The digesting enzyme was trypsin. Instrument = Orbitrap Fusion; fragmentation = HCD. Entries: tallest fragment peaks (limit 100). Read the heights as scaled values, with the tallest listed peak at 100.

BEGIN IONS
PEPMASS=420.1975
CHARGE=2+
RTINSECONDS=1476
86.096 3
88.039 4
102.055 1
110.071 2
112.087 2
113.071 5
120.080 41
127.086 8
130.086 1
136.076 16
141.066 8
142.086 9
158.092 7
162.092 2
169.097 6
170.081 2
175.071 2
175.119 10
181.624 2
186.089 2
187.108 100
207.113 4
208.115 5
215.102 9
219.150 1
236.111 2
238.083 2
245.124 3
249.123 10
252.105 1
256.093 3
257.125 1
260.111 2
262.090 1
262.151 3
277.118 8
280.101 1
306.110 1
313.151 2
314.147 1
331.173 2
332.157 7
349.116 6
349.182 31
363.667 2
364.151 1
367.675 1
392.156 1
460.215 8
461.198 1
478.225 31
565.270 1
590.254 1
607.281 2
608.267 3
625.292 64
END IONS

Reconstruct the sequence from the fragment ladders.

Charge 2+ and m/z 420.1975 put the neutral mass of the precursor at 838.380 Da.

We read the y series from the C-terminus, starting from water plus a proton (19.018):
y1 175.119: +156.101 = R
y2 262.151: +87.032 = S
y3 349.182: +87.031 = S
y4 478.225: +129.043 = E
y5 625.292: +147.067 = F
Delta (MH+ - last y): 214.10 = a gap that fits D + V (order open)

That gives [214.10 Da]FESSR; these steps do not settle the rest.

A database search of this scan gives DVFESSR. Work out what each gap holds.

Gap 214.10 -> DV (214.095)
Its calculated mass is 838.382 Da, and the precursor gives 838.380.

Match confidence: fairly confident
Peak identities: 187.108 is a2, 625.292 is y5, 120.080 is imm. F, 478.225 is y4, 349.182 is y3, 175.119 is y1, 249.123 is FE-CO internal, 215.102 is b2, 277.118 is FE internal, 460.215 is y4-H2O, 332.157 is y3-NH3, 158.092 is y1-NH3, 88.039 is a1, 245.124 is y2-NH3, 262.151 is y2, 608.267 is y5-NH3, 607.281 is y5-H2O, 112.087 is imm. R-NH3, 313.151 is y5^2+, 175.071 is SS internal, 331.173 is y3-H2O, 461.198 is y4-NH3, 102.055 is imm. E, 364.151 is FES internal